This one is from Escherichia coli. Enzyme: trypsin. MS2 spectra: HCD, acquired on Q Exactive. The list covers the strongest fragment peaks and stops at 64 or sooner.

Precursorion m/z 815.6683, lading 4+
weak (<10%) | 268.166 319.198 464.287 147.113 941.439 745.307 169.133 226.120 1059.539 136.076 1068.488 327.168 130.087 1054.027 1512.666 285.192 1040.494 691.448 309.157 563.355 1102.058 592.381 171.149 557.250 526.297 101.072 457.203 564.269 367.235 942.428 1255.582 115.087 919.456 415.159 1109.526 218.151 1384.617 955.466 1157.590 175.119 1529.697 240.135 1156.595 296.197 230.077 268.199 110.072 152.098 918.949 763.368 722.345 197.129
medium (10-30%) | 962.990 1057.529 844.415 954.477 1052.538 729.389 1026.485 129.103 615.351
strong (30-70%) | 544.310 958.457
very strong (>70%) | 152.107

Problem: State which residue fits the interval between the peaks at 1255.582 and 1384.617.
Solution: The distance between the peaks is 129.035, which fits the residue mass of glutamate (E), 129.043.

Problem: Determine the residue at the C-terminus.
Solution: K = lysine.

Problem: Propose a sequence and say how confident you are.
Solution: {"YQQHGMAPLTQEQKPVAK(+68.03)VVNDNAPQTAK": "confident, 99%"}

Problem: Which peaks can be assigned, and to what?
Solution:
ion	m/z
y1	147.113
y2	218.151
y3	319.198
y5	544.310
y6	615.351
y7	729.389
y8	844.415
y9	958.457
y10	1057.529
y11	1156.595
b4	557.250
b6	745.307
b8^2+	457.203
b9	1026.485
b10^2+	564.269
b11	1255.582
b12	1384.617
b16^2+	918.949
b17^2+	954.477
b18^2+	1052.538
b19^2+	1102.058
y1-H2O	129.103
y1-NH3	130.087
y5-H2O	526.297
y9-NH3	941.439
y10-NH3	1040.494
b10-H2O	1109.526
internal PV-CO	169.133
internal PV	197.129
internal PQ	226.120
internal ND	230.077
internal AK(+68.03)	268.166
internal K(+68.03)V	296.197
internal PQT-H2O	309.157
internal PQT	327.168
internal VAK(+68.03)	367.235
internal NDNA	415.159
internal PVAK(+68.03)	464.287
internal PVAK(+68.03)V	563.355
immonium Q	101.072
immonium H	110.072
immonium Y	136.076
b16^2+ M+1	919.456
y11 M+1	1157.590